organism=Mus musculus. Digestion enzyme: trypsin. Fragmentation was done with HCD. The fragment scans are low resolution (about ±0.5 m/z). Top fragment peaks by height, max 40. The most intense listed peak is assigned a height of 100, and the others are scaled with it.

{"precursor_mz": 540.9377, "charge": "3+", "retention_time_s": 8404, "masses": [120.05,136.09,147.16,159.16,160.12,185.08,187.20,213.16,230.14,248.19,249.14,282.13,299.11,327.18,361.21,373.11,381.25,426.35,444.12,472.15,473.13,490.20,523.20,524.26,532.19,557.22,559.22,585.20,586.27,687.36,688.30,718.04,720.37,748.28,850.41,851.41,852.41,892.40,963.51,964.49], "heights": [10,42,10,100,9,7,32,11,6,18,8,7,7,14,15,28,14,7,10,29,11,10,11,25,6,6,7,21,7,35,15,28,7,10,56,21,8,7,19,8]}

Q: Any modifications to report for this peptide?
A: Yes; carbamidomethylation on C5.

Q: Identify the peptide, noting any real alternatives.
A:
- SVPDC(cam)VLYYYLTK: confident

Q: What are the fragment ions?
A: [(136.09, "immonium Y"), (147.16, "y1"), (159.16, "a2"), (187.20, "b2"), (230.14, "y2-H2O"), (248.19, "y2"), (361.21, "y3"), (381.25, "b4-H2O"), (524.26, "y4"), (532.19, "y8²⁺"), (559.22, "b5"), (687.36, "y5"), (688.30, "y5+i"), (718.04, "y11²⁺"), (850.41, "y6"), (851.41, "y6+i"), (963.51, "y7"), (964.49, "y7+i")]

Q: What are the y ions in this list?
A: y1, y2, y3, y4, y5, y6, y7, y8 and y11.

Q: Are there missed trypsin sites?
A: None were missed.

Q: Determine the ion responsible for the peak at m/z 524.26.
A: m/z 524.26 is identified as y4, representing the last 4 residues (YLTK), charge 1+.

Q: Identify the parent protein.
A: Nuclear receptor corepressor 1 (Ncor1, Q60974), residues 470 to 482.